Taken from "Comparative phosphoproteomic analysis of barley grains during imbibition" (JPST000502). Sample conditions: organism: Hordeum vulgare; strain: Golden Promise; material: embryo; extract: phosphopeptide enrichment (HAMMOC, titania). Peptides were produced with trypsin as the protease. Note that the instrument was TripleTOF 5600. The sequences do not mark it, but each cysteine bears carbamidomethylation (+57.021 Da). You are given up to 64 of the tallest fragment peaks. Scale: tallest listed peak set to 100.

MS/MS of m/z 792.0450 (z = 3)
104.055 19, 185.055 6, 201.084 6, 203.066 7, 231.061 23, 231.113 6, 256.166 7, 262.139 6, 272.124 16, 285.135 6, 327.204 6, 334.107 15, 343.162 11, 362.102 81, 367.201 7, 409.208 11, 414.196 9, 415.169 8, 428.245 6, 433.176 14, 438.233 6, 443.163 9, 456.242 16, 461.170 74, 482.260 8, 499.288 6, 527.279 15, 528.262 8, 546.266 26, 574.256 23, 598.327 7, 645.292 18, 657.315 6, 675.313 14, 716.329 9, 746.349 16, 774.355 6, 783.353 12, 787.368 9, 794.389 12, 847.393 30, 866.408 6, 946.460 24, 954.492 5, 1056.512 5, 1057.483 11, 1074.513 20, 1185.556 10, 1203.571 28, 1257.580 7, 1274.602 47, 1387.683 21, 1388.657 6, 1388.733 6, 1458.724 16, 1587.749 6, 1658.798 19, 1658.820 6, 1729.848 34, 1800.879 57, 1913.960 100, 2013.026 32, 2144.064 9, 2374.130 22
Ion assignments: 1913.960 -> y(18), 362.102 -> b(3), 461.170 -> b(4), 1800.879 -> y(17), 1274.602 -> y(11), 1729.848 -> y(16), 2013.026 -> y(19), 847.393 -> y(7), 1203.571 -> y(10), 546.266 -> y(4), 946.460 -> y(8), 574.256 -> b(5), 231.061 -> b(2), 2374.130 -> precursor, 1387.683 -> y(12), 1074.513 -> y(9), 104.055 -> imm M, 1658.798 -> y(15), 645.292 -> b(6), 746.349 -> y(6), 272.124 -> AAE internal, 1458.724 -> y(13), 334.107 -> a(3), 433.176 -> a(4), 675.313 -> y(5), 794.389 -> y(14)++, 343.162 -> AAAE internal, 1057.483 -> y(9)-NH3, 409.208 -> y(3), 1185.556 -> y(10)-H2O, 716.329 -> b(7), 787.368 -> b(8), 443.163 -> b(4)-H2O, 2144.064 -> y(20), 528.262 -> y(4)-H2O, 256.166 -> LAA internal, 1257.580 -> y(11)-NH3, 203.066 -> a(2), 1587.749 -> y(14), 262.139 -> y(2), 327.204 -> LAAA internal, 285.135 -> HF internal, 1056.512 -> y(9)-H2O
Ranking:
* DDMVLAAAEALAEQVTAEHFDK: 99%
Monoisotopic mass: 2373.1158 Da | Error: -1.1 ppm | Matched intensity: 86% | Bond coverage: 19 of 21 | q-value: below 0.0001 | Neutral mass: 2373.113 Da | Stretches of unproven order: D21-K22